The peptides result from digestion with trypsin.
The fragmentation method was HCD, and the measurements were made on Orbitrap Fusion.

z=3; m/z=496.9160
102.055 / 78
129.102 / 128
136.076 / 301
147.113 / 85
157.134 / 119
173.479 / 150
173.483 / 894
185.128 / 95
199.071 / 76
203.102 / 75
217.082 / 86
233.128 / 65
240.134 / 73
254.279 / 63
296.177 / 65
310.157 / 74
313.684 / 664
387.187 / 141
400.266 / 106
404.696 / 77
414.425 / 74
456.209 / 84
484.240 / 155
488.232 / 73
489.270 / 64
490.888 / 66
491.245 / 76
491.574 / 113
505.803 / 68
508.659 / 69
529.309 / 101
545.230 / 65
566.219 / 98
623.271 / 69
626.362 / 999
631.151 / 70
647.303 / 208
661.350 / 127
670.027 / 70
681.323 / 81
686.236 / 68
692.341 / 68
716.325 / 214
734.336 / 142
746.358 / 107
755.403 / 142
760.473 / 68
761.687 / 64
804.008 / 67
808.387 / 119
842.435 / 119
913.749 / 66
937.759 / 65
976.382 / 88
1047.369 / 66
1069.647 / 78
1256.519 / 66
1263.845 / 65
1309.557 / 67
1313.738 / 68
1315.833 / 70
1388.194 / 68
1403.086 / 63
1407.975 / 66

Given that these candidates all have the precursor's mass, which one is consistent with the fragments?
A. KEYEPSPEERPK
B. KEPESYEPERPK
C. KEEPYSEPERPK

Candidate C, KEEPYSEPERPK. Ion types: b and y; matched: 8 for A, 9 for B and 11 for C.

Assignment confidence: 99%
Labelled peaks:
102.055 Imm-E
129.102 y1-H2O
136.076 Imm-Y
147.113 y1
199.071 int. SE-H2O
217.082 int. SE
240.134 b2-H2O
313.684 y5++
387.187 b3
400.266 y3
484.240 b4
491.245 precursor-NH3+++
529.309 y4
626.362 y5
647.303 b5
716.325 b6-H2O
734.336 b6
755.403 y6
842.435 y7